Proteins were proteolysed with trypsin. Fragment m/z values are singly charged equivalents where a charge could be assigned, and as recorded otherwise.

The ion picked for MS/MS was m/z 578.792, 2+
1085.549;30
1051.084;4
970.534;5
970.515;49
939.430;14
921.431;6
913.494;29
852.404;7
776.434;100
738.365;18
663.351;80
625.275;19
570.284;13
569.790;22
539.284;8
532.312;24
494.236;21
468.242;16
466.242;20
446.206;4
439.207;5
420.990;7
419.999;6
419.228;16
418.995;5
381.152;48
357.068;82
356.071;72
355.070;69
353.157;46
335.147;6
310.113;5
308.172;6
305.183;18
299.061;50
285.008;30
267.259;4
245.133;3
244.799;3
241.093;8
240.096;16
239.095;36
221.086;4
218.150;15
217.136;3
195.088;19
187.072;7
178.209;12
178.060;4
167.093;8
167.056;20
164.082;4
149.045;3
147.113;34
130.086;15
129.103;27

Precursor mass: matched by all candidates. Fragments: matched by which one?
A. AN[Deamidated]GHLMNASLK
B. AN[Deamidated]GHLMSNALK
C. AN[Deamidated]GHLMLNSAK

Final answer: C, AN[Deamidated]GHLMLNSAK. Compare the matched b and y ions: 11 for A, 11 for B and 17 for C.

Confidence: 98%
Fragment annotation:
129.103 → y1-H2O
130.086 → y1-NH3
147.113 → y1
167.093 → GH-CO internal
187.072 → b2
195.088 → GH internal
217.136 → LM-CO internal
218.150 → y2
245.133 → LM internal
305.183 → y3
308.172 → GHL internal
310.113 → N[Deamidated]GH internal
353.157 → a4
381.152 → b4
419.228 → y4
446.206 → MLNS internal
466.242 → a5
494.236 → b5
532.312 → y5
569.790 → precursor-H2O^2
570.284 → precursor-NH3^2
625.275 → b6
663.351 → y6
738.365 → b7
776.434 → y7
852.404 → b8
913.494 → y8
921.431 → b9-H2O
939.430 → b9
970.515 → y9
1085.549 → y10